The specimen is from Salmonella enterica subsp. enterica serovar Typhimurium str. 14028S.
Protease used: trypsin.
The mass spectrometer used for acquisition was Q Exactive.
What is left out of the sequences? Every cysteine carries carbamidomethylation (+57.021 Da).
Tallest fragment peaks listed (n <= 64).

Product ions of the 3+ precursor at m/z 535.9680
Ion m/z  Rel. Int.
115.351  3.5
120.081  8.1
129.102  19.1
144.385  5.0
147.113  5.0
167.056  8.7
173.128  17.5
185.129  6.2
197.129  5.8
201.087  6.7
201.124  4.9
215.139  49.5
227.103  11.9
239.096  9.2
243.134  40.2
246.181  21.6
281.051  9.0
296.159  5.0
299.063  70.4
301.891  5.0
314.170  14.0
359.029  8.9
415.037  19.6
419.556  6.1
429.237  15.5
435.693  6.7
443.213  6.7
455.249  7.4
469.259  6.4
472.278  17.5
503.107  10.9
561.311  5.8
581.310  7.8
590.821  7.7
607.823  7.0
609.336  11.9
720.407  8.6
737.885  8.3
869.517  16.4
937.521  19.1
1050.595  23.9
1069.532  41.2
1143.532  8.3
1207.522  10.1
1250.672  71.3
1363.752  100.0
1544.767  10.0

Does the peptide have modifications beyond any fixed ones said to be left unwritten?
No, there is none to report.

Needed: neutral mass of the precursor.
The expression (m/z − 1.00728) × 3 evaluates to 1604.882 Da.

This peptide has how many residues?
It has 14 residues.

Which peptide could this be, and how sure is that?
LEIAELAEKHPEVK
ID confidence: firm, 99%

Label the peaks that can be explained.
y1-H2O 129.102, y1 147.113, int. IA 185.129, int. AE 201.087, a2 215.139, int. PE 227.103, b2 243.134, y2 246.181, int. EIA-H2O 296.159, int. EIA 314.170, int. EIAE 443.213, y4-NH3 455.249, y8²⁺ 469.259, y4 472.278, b11-NH3²⁺ 607.823, y5 609.336, y6-NH3 720.407, y9 1050.595, y11 1250.672, y12 1363.752